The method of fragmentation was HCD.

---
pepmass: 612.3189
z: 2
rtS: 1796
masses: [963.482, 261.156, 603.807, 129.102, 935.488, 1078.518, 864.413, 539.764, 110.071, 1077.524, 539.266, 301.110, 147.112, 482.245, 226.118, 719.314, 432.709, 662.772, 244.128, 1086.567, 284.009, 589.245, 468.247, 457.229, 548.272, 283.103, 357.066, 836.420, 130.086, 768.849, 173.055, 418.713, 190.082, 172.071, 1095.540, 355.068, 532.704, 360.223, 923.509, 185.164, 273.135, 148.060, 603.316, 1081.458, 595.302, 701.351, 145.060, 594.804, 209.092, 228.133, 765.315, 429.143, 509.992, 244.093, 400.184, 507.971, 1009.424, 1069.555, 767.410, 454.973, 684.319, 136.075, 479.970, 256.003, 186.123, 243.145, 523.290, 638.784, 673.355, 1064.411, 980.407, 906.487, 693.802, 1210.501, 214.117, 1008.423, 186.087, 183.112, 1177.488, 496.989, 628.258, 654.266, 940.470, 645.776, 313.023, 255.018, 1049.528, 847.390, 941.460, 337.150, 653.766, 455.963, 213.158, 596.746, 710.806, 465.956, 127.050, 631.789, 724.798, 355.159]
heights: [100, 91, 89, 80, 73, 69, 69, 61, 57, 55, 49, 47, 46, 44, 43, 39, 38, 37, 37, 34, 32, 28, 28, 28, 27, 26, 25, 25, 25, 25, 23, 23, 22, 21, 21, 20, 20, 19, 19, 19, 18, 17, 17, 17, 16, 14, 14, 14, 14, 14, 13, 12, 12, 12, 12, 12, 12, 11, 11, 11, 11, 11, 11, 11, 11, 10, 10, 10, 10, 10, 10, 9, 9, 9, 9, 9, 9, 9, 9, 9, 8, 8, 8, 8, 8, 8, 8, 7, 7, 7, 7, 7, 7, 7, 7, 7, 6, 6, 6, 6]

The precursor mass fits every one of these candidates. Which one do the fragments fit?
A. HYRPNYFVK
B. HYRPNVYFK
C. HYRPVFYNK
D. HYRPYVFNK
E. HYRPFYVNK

The answer is E. The b and y ions that match come to 7 for A, 7 for B, 10 for C, 10 for D and 15 for E.

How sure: 99%
Peak annotations: {"110.071": "H immonium", "129.102": "y_1-H2O", "130.086": "y_1-NH3", "136.075": "Y immonium", "147.112": "y_1", "186.123": "internal VN-CO", "214.117": "internal VN", "243.145": "y_2-H2O", "244.128": "y_2-NH3", "261.156": "y_2", "273.135": "a_2", "360.223": "y_3", "432.709": "b_6 2+", "457.229": "b_3", "482.245": "b_7 2+", "523.290": "y_4", "539.266": "b_8 2+", "539.764": "b_8 2+ 13C", "603.316": "prec-H2O 2+", "603.807": "prec-NH3 2+", "673.355": "a_5", "684.319": "b_5-NH3", "701.351": "b_5", "767.410": "y_6", "836.420": "a_6", "847.390": "b_6-NH3", "864.413": "b_6", "906.487": "y_7-NH3", "923.509": "y_7", "935.488": "a_7", "963.482": "b_7", "1049.528": "a_8", "1077.524": "b_8", "1078.518": "b_8 13C", "1086.567": "y_8"}